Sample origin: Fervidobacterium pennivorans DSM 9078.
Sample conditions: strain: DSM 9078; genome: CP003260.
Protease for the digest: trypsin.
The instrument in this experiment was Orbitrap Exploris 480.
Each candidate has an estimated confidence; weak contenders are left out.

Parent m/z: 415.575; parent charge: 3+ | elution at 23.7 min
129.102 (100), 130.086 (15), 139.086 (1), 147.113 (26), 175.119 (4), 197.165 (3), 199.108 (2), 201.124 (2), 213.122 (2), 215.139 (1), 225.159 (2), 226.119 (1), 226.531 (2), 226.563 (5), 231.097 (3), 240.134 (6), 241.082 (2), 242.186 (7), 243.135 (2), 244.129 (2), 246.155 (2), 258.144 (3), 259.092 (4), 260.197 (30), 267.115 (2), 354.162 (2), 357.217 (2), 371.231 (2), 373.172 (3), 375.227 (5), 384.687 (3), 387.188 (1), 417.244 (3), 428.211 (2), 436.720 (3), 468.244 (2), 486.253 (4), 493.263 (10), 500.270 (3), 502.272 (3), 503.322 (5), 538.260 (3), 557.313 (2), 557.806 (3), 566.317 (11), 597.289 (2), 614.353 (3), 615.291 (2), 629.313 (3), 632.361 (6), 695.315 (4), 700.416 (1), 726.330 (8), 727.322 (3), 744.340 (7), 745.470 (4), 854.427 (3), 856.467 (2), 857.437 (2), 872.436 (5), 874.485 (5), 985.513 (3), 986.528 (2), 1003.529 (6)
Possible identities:
* LKEELEKDLK, probability 99%
Modified residues: none; Molecular formula: C55H97N13O19; Monoisotopic mass: 1243.7024 Da; Bond coverage: 9 of 9; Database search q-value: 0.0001; Protein match: Uncharacterized protein (Ferpe_0597, H9UB34); Neutral mass: 1243.703 Da; Residues whose order the peaks leave open: none
Ions assigned: y1 (147.113), y2 (260.197), y3 (375.227), y4 (503.322), y5 (632.361), y7 (874.485), y8 (1003.529), y8++ (502.272), y9++ (566.317), b2 (242.186), b3 (371.231), b4 (500.270), b8 (985.513), b8++ (493.263), y1-H2O (129.102), y1-NH3 (130.086), y3-H2O (357.217), y5-H2O (614.353), y7-H2O (856.467), y9-H2O++ (557.313), y9-NH3++ (557.806), b2-NH3 (225.159), int(EL-CO) (215.139), int(EE-CO) (231.097), int(KE-H2O) (240.134), int(EE-H2O) (241.082), int(EL) (243.135), int(KD) (244.129), int(KE) (258.144), int(EE) (259.092), int(EKD) (373.172), int(KEE) (387.188), int(LEKD) (486.253)